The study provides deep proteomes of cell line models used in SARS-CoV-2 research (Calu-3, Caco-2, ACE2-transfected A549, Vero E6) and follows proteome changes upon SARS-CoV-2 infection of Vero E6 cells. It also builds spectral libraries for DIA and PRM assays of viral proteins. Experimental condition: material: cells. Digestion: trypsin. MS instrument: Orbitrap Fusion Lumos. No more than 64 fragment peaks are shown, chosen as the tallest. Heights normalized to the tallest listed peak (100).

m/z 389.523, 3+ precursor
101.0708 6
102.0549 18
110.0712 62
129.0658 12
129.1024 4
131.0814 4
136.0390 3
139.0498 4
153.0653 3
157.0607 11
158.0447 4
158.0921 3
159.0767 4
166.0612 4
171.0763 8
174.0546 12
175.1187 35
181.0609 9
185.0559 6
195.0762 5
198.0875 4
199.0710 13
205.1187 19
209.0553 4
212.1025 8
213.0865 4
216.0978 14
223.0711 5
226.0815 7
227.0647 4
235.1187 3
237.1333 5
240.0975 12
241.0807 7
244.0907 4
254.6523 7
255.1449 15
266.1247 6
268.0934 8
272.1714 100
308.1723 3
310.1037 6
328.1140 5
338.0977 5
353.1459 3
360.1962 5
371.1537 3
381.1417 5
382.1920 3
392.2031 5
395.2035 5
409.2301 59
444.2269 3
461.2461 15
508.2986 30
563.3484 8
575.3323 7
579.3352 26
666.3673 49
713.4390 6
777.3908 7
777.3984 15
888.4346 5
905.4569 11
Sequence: NEQESAVHPR
Confidence: 99%
Modified residues: none | Elemental formula: C47H75N17O18 | Cleavages seen: 7 of 9 | Precursor neutral mass: 1165.547 Da | Residues the ladder does not order: N1-E2, Q3-E4
Peak assignments:
101.0708 6 Imm-Q
102.0549 18 Imm-E
110.0712 62 Imm-H
129.0658 12 ?
129.1024 4 ?
131.0814 4 internal SA-CO
136.0390 3 ?
139.0498 4 ?
153.0653 3 ?
157.0607 11 ?
158.0447 4 ?
158.0921 3 y1-NH3
159.0767 4 internal SA
166.0612 4 ?
171.0763 8 ?
174.0546 12 ?
175.1187 35 y1
181.0609 9 ?
185.0559 6 ?
195.0762 5 ?
198.0875 4 ?
199.0710 13 ?
205.1187 19 y3++
209.0553 4 ?
212.1025 8 ?
213.0865 4 ?
216.0978 14 a2
223.0711 5 ?
226.0815 7 b2-H2O
227.0647 4 b2-NH3
235.1187 3 internal HP
237.1333 5 internal VH
240.0975 12 ?
241.0807 7 ?
244.0907 4 b2
254.6523 7 y4++
255.1449 15 y2-NH3
266.1247 6 ?
268.0934 8 ?
272.1714 100 y2
308.1723 3 internal AVH
310.1037 6 ?
328.1140 5 ?
338.0977 5 ?
353.1459 3 ?
360.1962 5 ?
371.1537 3 ?
381.1417 5 ?
382.1920 3 ?
392.2031 5 y3-NH3
395.2035 5 internal SAVH
409.2301 59 y3
444.2269 3 ?
461.2461 15 ?
508.2986 30 y4
563.3484 8 ?
575.3323 7 ?
579.3352 26 y5
666.3673 49 y6
713.4390 6 ?
777.3908 7 ?
777.3984 15 y7-H2O
888.4346 5 ?
905.4569 11 y8-H2O